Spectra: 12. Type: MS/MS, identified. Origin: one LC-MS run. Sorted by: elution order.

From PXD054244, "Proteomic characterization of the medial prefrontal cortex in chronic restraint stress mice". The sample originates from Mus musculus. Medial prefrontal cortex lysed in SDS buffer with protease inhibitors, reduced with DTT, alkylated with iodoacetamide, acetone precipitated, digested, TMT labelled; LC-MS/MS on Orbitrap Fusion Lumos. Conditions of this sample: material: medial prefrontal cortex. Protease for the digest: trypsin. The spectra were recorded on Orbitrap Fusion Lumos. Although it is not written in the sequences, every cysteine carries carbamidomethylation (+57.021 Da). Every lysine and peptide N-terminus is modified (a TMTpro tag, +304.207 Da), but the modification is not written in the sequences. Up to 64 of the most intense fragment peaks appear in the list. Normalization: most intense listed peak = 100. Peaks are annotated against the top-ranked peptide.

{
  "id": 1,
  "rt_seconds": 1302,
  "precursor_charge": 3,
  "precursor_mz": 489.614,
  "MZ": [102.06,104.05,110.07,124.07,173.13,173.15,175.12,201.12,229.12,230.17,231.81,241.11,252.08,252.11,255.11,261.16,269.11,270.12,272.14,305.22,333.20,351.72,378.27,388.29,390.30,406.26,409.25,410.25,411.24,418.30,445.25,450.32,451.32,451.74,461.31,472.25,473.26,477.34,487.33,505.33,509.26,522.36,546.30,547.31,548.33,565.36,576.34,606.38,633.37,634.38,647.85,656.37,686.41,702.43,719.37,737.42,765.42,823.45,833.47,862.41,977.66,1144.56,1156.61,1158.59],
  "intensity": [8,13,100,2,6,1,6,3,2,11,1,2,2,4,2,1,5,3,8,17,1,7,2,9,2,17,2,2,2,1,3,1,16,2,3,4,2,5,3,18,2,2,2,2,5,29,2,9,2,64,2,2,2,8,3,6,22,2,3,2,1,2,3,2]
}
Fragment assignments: 451.32 is y1; 565.36 is y2; 702.43 is y3; 351.72 is y3 2+; 833.47 is y4; 406.26 is b1; 505.33 is b2; 634.38 is b3; 765.42 is b4; 451.74 is b5 2+; 487.33 is b2-H2O; 378.27 is a1; 477.34 is a2; 606.38 is a3; 201.12 is int(VE-CO); 229.12 is int(VE); 241.11 is int(MH-CO); 252.11 is int(HN); 269.11 is int(MH); 102.06 is imm(E); 104.05 is imm(M); 110.07 is imm(H); 305.22 is intact tag
Rank 1: TVEMHNK
Confidence in the match: 90%
Could also be: n/a
Protein match: Hexokinase-1 (Hk1, P17710)

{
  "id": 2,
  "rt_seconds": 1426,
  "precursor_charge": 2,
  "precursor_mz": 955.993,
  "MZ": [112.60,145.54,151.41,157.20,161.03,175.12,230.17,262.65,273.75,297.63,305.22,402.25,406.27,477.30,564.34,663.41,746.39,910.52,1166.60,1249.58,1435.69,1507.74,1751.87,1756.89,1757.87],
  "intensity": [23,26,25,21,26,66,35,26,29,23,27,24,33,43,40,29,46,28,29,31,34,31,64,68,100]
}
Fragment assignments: 175.12 is y1; 402.25 is y3; 746.39 is y7; 406.27 is b1; 477.30 is b2; 564.34 is b3; 663.41 is b4; 305.22 is intact tag
Rank 1: TASVSGASAEASGEQVR
Confidence in the match: 90%
Could also be: n/a
Protein match: Centrosomal protein of 170 kDa protein B (Cep170b, Q80U49)

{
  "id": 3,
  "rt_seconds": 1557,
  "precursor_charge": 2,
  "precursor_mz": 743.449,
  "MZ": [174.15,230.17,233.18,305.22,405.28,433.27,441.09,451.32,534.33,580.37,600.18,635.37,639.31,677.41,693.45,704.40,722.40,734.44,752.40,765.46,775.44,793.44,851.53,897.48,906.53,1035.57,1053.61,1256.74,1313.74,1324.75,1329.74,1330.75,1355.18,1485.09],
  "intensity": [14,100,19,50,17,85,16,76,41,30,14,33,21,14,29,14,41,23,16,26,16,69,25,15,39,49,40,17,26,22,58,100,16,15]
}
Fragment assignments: 451.32 is y1; 580.37 is y2; 693.45 is y3; 851.53 is y5; 1053.61 is y7; 433.27 is b1; 534.33 is b2; 635.37 is b3; 722.40 is b4; 793.44 is b5; 906.53 is b6; 1035.57 is b7; 704.40 is b4-H2O; 775.44 is b5-H2O; 405.28 is a1; 734.44 is p-H2O 2+; 305.22 is intact tag
Rank 1: QTTSALEK
Confidence in the match: 99%
Could also be: n/a
Protein match: Phosphatase and actin regulator 3 (Phactr3, Q8BYK5)

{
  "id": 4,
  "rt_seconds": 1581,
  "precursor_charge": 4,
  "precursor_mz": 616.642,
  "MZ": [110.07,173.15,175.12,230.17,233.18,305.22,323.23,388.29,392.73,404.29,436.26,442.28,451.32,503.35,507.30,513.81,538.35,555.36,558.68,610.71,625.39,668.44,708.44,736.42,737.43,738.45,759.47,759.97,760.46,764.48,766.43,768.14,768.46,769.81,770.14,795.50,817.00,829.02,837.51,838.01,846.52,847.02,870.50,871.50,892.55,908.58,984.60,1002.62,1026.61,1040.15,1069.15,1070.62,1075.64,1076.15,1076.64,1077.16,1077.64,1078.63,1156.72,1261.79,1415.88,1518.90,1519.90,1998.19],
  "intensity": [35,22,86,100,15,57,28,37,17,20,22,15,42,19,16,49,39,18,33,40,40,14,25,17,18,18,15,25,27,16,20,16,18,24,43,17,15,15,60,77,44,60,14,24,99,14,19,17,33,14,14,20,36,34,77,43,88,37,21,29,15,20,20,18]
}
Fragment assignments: 451.32 is y1; 538.35 is y2; 625.39 is y3; 892.55 is y6; 1026.61 is b4; 513.81 is b4 2+; 305.22 is intact tag
Rank 1: KSSDIKPGLSSK
Confidence in the match: 99%
Could also be: n/a
Protein match: FMR1-interacting protein NUFIP2 (Nufip2, Q5F2E7)

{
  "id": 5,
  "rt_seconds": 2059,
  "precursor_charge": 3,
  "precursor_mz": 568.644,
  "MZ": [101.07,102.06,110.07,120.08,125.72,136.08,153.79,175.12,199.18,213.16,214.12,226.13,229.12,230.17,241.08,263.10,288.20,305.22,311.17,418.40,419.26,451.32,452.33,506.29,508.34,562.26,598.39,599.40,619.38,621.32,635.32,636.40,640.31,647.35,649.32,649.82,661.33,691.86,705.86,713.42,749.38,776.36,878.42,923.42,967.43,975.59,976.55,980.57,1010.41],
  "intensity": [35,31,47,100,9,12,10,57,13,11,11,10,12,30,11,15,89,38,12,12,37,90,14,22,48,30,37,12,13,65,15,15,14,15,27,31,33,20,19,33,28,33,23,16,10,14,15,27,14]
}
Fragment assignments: 451.32 is y1; 598.39 is y2; 713.42 is y3; 419.26 is b1; 506.29 is b2; 621.32 is b3; 749.38 is b4; 878.42 is b5; 101.07 is imm(Q); 102.06 is imm(E); 120.08 is imm(F); 305.22 is intact tag
Rank 1: NSDQEIDFK
Confidence in the match: 99%
Could also be: n/a
Protein match: Protein S100-A5 (S100a5, P63084)

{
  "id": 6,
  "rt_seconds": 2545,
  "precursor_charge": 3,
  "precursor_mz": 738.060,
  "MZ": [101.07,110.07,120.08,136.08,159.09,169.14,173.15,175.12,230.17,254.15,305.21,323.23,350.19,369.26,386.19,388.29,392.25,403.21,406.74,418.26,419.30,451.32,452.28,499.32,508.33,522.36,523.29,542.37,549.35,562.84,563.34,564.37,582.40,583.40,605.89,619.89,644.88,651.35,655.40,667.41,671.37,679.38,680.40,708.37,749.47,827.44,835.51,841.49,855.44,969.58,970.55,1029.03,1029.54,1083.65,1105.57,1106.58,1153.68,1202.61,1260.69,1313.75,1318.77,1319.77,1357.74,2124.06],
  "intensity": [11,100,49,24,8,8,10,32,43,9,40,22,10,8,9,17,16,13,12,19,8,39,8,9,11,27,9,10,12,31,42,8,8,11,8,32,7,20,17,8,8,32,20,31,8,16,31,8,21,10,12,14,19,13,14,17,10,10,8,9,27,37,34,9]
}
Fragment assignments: 175.12 is y1; 403.21 is y3; 835.51 is y4; 418.26 is y4 2+; 1260.69 is y7; 1357.74 is y8; 679.38 is y8 2+; 392.25 is b1; 523.29 is b2; 651.35 is b3; 708.37 is b4; 855.44 is b5; 386.19 is y3-NH3; 827.44 is a5; 1106.58 is p 2+; 101.07 is imm(Q); 120.08 is imm(F); 136.08 is imm(Y); 305.21 is intact tag
Rank 1: SMQGFPFYDKPMR
Confidence in the match: 99%
Could also be: n/a
Protein match: U1 small nuclear ribonucleoprotein A (Snrpa, Q62189)

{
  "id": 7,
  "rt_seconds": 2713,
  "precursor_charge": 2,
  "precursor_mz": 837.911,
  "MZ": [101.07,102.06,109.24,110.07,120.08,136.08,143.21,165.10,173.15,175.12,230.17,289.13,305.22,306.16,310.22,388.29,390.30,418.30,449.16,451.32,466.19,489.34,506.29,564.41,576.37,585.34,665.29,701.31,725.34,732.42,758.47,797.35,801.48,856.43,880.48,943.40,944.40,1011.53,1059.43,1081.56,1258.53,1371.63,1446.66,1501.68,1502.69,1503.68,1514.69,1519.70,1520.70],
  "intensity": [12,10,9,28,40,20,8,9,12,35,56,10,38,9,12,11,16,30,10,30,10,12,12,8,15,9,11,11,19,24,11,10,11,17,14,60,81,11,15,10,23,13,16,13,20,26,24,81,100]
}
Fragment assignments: 175.12 is y1; 466.19 is y3; 665.29 is y5; 943.40 is y7; 418.30 is b1; 489.34 is b2; 732.42 is b4; 289.13 is y2-NH3; 449.16 is y3-NH3; 390.30 is a1; 101.07 is imm(Q); 120.08 is imm(F); 305.22 is intact tag
Rank 1: LAQDFMAQCMR
Confidence in the match: 99%
Could also be: n/a
Protein match: Centrosomal protein of 170 kDa protein B (Cep170b, Q80U49)

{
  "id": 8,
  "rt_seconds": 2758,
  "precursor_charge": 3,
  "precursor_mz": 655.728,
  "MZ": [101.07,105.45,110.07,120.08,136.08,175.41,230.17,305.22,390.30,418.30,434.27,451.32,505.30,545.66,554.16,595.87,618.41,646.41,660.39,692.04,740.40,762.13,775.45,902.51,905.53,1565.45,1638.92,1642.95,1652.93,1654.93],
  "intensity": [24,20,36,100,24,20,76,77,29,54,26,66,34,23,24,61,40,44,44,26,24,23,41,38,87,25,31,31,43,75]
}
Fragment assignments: 451.32 is y1; 595.87 is y7 2+; 660.39 is y8 2+; 418.30 is b1; 646.41 is b3; 775.45 is b4; 390.30 is a1; 618.41 is a3; 101.07 is imm(Q); 305.22 is intact tag
Rank 1: IIDEIRDLNQK
Confidence in the match: 90%
Could also be: n/a

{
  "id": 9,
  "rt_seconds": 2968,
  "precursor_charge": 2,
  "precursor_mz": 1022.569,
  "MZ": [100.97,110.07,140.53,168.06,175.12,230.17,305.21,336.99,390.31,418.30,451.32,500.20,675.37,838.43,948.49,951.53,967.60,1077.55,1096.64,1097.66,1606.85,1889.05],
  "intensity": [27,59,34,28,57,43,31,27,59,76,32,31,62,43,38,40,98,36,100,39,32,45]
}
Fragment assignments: 175.12 is y1; 967.60 is y8; 1096.64 is y9; 418.30 is b1; 1077.55 is b7; 390.31 is a1; 305.21 is intact tag
Rank 1: IQETGDEPLQVLIER
Confidence in the match: 90%
Could also be: n/a
Protein match: A-kinase anchor protein 9 (Akap9, Q70FJ1)

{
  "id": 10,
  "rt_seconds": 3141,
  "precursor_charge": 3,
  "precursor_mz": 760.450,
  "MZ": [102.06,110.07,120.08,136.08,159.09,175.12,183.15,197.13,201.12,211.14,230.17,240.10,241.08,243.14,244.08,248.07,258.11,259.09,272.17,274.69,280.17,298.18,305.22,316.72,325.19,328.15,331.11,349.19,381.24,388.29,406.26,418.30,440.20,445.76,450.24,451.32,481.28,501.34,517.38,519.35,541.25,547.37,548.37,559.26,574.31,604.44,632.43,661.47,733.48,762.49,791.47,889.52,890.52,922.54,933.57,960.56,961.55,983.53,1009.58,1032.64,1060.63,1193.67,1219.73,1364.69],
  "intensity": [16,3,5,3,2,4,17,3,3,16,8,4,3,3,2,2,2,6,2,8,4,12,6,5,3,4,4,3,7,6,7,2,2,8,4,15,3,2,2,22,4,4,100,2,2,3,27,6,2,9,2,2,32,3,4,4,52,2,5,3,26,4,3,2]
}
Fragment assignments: 451.32 is y1; 548.37 is y2; 274.69 is y2 2+; 661.47 is y3; 922.54 is y5; 1009.58 is y6; 406.26 is b1; 519.35 is b2; 632.43 is b3; 890.52 is b5; 961.55 is b6; 1060.63 is b7; 501.34 is b2-H2O; 604.44 is a3; 933.57 is a6; 1032.64 is a7; 183.15 is int(PL-CO); 197.13 is int(VP); 201.12 is int(LS); 211.14 is int(PL); 241.08 is int(EE-H2O); 243.14 is int(LE); 248.07 is int(SC); 259.09 is int(EE); 280.17 is int(PLS-H2O); 298.18 is int(PLS); 559.26 is int(PLSCT); 102.06 is imm(E); 305.22 is intact tag
Rank 1: TLLEEAVPLSCTLPK
Confidence in the match: 99%
Could also be: n/a
Protein match: CAP-Gly domain-containing linker protein 3 (Clip3, B9EHT4)

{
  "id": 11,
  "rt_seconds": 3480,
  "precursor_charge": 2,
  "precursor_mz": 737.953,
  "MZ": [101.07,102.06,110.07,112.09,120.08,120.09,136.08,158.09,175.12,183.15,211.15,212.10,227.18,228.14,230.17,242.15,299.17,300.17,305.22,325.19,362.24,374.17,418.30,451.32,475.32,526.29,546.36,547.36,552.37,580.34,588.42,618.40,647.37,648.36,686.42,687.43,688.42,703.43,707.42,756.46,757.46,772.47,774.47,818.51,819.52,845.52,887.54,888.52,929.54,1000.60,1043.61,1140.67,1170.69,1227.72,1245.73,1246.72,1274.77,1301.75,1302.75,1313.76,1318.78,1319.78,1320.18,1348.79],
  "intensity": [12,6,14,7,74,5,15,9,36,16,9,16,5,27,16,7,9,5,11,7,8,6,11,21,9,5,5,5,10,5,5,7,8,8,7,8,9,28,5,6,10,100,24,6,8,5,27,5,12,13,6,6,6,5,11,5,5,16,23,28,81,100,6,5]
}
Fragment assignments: 175.12 is y1; 772.47 is y7; 362.24 is b1; 475.32 is b2; 703.43 is b4; 774.47 is b5; 158.09 is y1-NH3; 756.46 is b5-H2O; 101.07 is imm(Q); 112.09 is imm(R-NH3); 305.22 is intact tag
Rank 1: GILDALLQTAR
Confidence in the match: 99%
Could also be: n/a
Protein match: Solute carrier family 25 member 35 (Slc25a35, Q5SWT3)

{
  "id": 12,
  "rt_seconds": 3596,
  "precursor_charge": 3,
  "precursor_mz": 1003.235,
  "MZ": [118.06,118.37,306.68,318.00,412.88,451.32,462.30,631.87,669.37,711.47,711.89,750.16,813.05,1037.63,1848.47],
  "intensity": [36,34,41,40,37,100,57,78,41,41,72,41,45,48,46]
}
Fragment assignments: 451.32 is y1; 711.47 is y3; 462.30 is b3 2+; 1037.63 is b4; 631.87 is b6 2+; 711.89 is b7 2+
Rank 1: KADNPQCLLGDFVTEFLK
Confidence in the match: 90%
Could also be: n/a
Protein match: Rab3 GTPase-activating protein catalytic subunit (Rab3gap1, Q80UJ7)